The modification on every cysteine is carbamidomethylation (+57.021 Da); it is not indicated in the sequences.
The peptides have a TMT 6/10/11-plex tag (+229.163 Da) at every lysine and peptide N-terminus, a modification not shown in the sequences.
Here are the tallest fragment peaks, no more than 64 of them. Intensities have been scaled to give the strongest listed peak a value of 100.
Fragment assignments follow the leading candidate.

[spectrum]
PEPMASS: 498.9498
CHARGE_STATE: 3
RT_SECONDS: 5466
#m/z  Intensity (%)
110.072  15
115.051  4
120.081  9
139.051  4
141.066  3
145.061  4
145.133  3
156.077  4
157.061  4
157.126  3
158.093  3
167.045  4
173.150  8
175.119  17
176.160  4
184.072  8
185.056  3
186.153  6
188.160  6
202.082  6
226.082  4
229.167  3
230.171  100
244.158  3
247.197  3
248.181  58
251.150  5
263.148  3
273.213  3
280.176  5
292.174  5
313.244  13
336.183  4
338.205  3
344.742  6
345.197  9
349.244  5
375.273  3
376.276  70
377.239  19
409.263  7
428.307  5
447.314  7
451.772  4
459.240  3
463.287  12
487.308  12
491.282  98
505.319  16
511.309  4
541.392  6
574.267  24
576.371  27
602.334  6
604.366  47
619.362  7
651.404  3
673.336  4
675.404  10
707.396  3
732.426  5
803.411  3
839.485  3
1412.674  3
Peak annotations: 376.276 (y(1)), 505.319 (y(2)), 619.362 (y(3)), 377.239 (b(1)), 491.282 (b(2)), 604.366 (b(3)), 675.404 (b(4)), 732.426 (b(5)), 487.308 (y(2)-H2O), 244.158 (y(2)-H2O++), 602.334 (y(3)-NH3), 803.411 (y(6)-NH3), 349.244 (a(1)), 463.287 (a(2)), 576.371 (a(3)), 115.051 (int GG), 145.061 (int GS), 184.072 (int SN-H2O), 202.082 (int SN), 120.081 (imm F), 230.171 (intact tag)
Sequences that fit:
1. FNIAGGSNEK - secure
Modified residues: only the fixed ones; Elemental formula: C60[13C]8H109N15[15N]2O20; Calculated mass: 1493.8244 Da; Error: +2.1 ppm; Observed mass: 1493.828 Da

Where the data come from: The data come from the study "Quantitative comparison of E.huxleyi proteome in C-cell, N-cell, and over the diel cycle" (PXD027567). The sample is from Emiliania huxleyi. The digesting enzyme was trypsin. MS/MS on Q Exactive HF, fragmentation by HCD.